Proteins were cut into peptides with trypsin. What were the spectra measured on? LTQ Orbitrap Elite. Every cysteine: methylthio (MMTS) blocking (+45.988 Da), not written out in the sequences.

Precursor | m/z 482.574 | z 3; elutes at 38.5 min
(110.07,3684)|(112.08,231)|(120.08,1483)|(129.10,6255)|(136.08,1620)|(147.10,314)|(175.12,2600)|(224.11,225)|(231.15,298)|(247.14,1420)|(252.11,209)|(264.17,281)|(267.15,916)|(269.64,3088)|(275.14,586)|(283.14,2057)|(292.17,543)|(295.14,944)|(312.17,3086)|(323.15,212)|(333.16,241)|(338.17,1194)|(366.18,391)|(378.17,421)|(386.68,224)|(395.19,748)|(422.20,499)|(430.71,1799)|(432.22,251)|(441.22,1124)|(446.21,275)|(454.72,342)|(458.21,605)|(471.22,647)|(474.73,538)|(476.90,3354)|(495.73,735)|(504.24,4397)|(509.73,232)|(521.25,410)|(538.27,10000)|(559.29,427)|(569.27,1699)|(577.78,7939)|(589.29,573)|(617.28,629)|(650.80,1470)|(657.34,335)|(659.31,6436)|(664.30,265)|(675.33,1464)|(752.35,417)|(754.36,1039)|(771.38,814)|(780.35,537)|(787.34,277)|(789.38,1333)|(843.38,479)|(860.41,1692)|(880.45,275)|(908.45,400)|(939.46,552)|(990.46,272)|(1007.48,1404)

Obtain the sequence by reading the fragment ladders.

The precursor appears at m/z 482.574 with charge 3+; its neutral mass is 1444.700 Da.

The y ladder begins at 19.018 (water plus a proton) and is read from the C-terminus:
y1 175.12: +156.10 = R
y3 441.22: +266.10 = a mass that would fit E + H
y4 538.27: +97.05 = P
y5 675.33: +137.06 = H
y6 789.38: +114.05 = N
y7 860.41: +71.03 = A
y8 1007.48: +147.07 = F
Beyond the last y ion, up to the whole peptide (MH+): 438.23 = unidentified residues

With a proton (1.007) as the starting point, the b ladder from the N-terminus reads:
b2 292.17: +291.16 = a mass that would fit K + Y
b ion 657.34: +365.17 = unidentified residues
b ion 771.38: +114.04 = N
b ion 908.45: +137.07 = H

From b 292.17, y 1007.48 and the neutral mass: 147.06 = F

Result: [gap 291.16]FFANHP[gap 266.10]R, incomplete where a mass is shown.

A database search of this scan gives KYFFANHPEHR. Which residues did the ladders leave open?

Gap 291.16 -> KY (291.158)
Gap 266.10 -> EH (266.102)
Peptide mass: 1444.700 Da (calculated).

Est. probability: 99%
Identified fragments: 110.07 = imm(H), 120.08 = imm(F), 136.08 = imm(Y), 175.12 = y1, 224.11 = internal NH-CO, 252.11 = internal NH, 264.17 = a2, 267.15 = internal FF-CO, 269.64 = y4++, 275.14 = b2-NH3, 292.17 = b2, 295.14 = internal FF, 323.15 = internal ANH, 333.16 = internal FAN, 338.17 = y5++, 366.18 = internal FFA, 386.68 = y6-NH3++, 395.19 = y6++, 422.20 = y7-NH3++, 430.71 = y7++, 441.22 = y3, 446.21 = b7-NH3++, 454.72 = b7++, 458.21 = internal YFF, 476.90 = precursor-NH3+++, 495.73 = y8-NH3++, 504.24 = y8++, 521.25 = y4-NH3, 538.27 = y4, 577.78 = y9++, 650.80 = y10-NH3++, 657.34 = b5, 659.31 = y10++, 675.33 = y5, 754.36 = b6-NH3, 771.38 = b6, 789.38 = y6, 843.38 = y7-NH3, 860.41 = y7, 880.45 = a7, 908.45 = b7, 990.46 = y8-NH3, 1007.48 = y8